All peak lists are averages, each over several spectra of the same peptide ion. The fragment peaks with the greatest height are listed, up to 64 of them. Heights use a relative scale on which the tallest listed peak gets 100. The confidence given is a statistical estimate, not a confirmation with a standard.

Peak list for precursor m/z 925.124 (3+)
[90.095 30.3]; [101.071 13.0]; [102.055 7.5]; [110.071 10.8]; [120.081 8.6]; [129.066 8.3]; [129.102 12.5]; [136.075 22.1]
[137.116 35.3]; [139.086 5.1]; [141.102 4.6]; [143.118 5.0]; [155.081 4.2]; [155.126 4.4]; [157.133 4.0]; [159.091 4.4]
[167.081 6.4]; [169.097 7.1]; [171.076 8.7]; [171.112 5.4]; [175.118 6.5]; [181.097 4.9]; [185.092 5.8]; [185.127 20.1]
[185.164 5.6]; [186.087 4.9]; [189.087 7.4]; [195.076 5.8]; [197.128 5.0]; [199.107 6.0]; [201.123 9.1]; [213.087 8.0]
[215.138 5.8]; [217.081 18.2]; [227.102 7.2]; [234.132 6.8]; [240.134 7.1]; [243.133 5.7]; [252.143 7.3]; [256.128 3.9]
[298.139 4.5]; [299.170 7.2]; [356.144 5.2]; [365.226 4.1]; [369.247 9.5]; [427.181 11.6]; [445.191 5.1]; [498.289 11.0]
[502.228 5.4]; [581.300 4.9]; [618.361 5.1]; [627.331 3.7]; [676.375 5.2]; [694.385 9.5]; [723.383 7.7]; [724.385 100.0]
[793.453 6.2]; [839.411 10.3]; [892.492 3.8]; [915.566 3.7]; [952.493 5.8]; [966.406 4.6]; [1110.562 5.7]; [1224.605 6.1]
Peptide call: TDLDK(cam)LVIEM(cam)ETNGTIDPEEAIR(cam), probability 0.20 / TDLDKLVIEM(cam)ETNGTID(cam)PEEAIR(cam), probability 0.05 / TDLDKLVIEM(cam)ETNGTIDPE(cam)EAIR(cam), probability 0.05 / TDLDKLVIEM(cam)ETNGTIDPEE(cam)AIR(cam), probability 0.05
Assigned peaks (top candidate):
102.055  immonium E
189.087  a2
217.081  b2
427.181  b4-H2O
445.191  b4
627.331  y11-H2O++

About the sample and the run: The specimen is from Escherichia coli. Fragmented using HCD.